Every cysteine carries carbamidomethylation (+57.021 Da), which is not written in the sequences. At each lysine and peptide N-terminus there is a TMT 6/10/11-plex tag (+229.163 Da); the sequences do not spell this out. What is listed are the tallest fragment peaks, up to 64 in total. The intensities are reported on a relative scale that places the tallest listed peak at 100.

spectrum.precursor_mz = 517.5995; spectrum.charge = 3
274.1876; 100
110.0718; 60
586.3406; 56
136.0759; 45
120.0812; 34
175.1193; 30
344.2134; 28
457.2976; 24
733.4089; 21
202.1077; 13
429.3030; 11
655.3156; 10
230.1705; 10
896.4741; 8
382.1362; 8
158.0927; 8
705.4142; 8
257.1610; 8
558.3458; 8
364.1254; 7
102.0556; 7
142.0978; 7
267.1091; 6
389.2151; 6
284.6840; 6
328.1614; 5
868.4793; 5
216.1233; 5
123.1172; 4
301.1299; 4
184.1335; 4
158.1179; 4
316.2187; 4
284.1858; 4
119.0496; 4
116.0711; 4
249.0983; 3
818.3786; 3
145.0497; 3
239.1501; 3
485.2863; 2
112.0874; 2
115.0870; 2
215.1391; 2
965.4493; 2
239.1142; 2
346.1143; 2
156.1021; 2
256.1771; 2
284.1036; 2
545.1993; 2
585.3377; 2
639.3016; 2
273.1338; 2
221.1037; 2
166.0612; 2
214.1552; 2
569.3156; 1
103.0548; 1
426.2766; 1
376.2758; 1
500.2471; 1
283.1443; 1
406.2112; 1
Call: NLEFYHEDVR
Confidence in the match: 99%
Calculated monoisotopic mass: 1549.7728 Da; Precursor mass error: +2.5 ppm; Share of listed intensity explained: 87%; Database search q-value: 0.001; Neutral mass: 1549.777 Da; Residues the ladder does not order: H6-E7
Ion assignments:
* 102.0556 = E immonium
* 110.0718 = H immonium
* 112.0874 = R-NH3 immonium
* 120.0812 = F immonium
* 136.0759 = Y immonium
* 158.0927 = y1-NH3
* 175.1193 = y1
* 230.1705 = cleaved tag
* 239.1142 = internal-HE-CO
* 249.0983 = internal-HE-H2O
* 256.1771 = y2-H2O
* 257.1610 = y2-NH3
* 267.1091 = internal-HE
* 273.1338 = internal-YH-CO
* 274.1876 = y2
* 301.1299 = internal-YH
* 316.2187 = a1
* 328.1614 = y5^2
* 344.2134 = b1
* 364.1254 = internal-HED-H2O
* 382.1362 = internal-HED
* 389.2151 = y3
* 429.3030 = a2
* 457.2976 = b2
* 500.2471 = y4-H2O
* 545.1993 = internal-YHED
* 558.3458 = a3
* 569.3156 = b3-NH3
* 586.3406 = b3
* 639.3016 = b8^2
* 655.3156 = y5
* 705.4142 = a4
* 733.4089 = b4
* 818.3786 = y6
* 868.4793 = a5
* 896.4741 = b5
* 965.4493 = y7

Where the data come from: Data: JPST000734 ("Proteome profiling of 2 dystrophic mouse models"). The sample under study is from Mus musculus. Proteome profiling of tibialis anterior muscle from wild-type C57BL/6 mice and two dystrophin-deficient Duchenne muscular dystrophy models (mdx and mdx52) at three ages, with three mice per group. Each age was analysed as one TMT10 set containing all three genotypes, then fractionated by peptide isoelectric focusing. Sample details: strain: C57BL/6 background; material: tibialis anterior muscle; health: mixed: healthy and Duchenne muscular dystrophy models; time: 16 weeks of age; multiplexed genotypes: wild type, mdx, mdx52 (3 mice each); fraction: IEF fraction 54. Digested with trypsin. The measurements used Q Exactive as the mass spectrometer and HCD for fragmentation.